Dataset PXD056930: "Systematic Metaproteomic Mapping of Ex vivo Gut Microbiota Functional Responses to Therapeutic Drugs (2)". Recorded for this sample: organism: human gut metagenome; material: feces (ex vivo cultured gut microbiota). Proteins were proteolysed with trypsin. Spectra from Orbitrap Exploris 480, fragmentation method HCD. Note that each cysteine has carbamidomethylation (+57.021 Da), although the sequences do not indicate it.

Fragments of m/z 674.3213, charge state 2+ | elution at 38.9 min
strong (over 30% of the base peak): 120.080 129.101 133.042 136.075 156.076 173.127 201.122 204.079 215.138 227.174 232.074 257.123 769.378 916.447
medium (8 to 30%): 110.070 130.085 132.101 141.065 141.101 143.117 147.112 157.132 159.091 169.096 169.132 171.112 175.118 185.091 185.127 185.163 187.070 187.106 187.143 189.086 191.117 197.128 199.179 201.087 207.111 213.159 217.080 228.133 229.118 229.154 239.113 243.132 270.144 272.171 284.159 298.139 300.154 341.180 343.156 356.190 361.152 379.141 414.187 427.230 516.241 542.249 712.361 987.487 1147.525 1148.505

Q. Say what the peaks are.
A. 156.076 [y1+ +H] | 257.123 [y2+ +T] | 356.190 [y3+ +V] | 427.230 [y4+ +A] | 542.249 [y5+ +D] | 712.361 [y7+ +GL] | 769.378 [y8+ +G] | 916.447 [y9+ +F] | 987.487 [y10+ +A] | 1147.525 [y11+ +C] | 201.122 [b2+ +SL] | 361.152 [b3+ +C] | 239.113 [y2-H2O+] | 173.127 [a2+] | 228.133 [internal GGL] | 300.154 [internal LDA] | 379.141 [internal CAF] | 110.070 [immonium H] | 120.080 [immonium F] | 133.042 [immonium C(cam)]

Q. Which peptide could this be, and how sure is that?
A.
1. SLCAFGGLDAVTH (confidence 0.99)